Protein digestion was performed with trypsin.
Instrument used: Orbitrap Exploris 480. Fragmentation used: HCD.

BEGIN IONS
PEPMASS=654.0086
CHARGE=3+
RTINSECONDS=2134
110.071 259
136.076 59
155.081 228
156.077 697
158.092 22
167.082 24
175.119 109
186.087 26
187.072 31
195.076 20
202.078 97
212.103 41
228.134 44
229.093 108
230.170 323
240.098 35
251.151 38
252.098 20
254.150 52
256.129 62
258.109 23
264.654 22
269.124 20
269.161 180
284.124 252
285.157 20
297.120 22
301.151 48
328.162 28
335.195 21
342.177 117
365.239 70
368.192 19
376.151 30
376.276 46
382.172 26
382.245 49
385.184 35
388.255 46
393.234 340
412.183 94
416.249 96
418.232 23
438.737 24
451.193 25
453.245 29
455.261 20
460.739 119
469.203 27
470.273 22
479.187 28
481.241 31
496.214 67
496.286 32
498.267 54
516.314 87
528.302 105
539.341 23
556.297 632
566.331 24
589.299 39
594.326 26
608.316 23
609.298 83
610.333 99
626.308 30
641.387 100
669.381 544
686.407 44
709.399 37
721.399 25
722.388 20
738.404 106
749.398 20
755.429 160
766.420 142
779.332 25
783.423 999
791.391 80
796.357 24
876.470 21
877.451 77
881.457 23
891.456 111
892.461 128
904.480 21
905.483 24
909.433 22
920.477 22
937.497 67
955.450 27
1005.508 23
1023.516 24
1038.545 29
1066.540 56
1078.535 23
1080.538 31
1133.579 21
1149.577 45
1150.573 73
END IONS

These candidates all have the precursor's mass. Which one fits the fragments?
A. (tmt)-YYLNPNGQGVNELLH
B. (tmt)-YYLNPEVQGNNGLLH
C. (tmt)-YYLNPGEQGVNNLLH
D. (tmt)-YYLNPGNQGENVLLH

(tmt)-YYLNPGEQGVNNLLH (C).

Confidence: near certain, 99%
Fragment assignments: 783.423 b4 | 156.077 y1 | 556.297 b2 | 669.381 b3 | 393.234 b1 | 230.170 whole tag | 110.071 immonium H | 284.124 internal-PGE | 155.081 internal-PG | 269.161 y2 | 755.429 a4 | 766.420 y7 | 342.177 internal-NNL | 229.093 internal-NN | 528.302 a2 | 641.387 a3 | 610.333 y5 | 412.183 internal-PGEQ | 877.451 y8-NH3 | 365.239 a1 | 937.497 b6 | 136.076 immonium Y | 1066.540 b7 | 382.245 y3 | 228.134 internal-LN | 212.103 internal-NP | 589.299 y11²⁺ | 251.151 y2-H2O | 709.399 y6 | 240.098 internal-EQ-H2O | 385.184 internal-GVNN | 496.286 y4 | 1080.538 y10 | 187.072 internal-GE | 1038.545 a7 | 328.162 internal-VNN | 469.203 internal-PGEQG | 186.087 internal-QG | 1023.516 y9 | 1005.508 y9-H2O | 258.109 internal-EQ | 920.477 b6-NH3 | 158.092 internal-QG-CO | 455.261 internal-NNLL | 285.157 internal-QGV | 749.398 y7-NH3 | 269.124 internal-NPG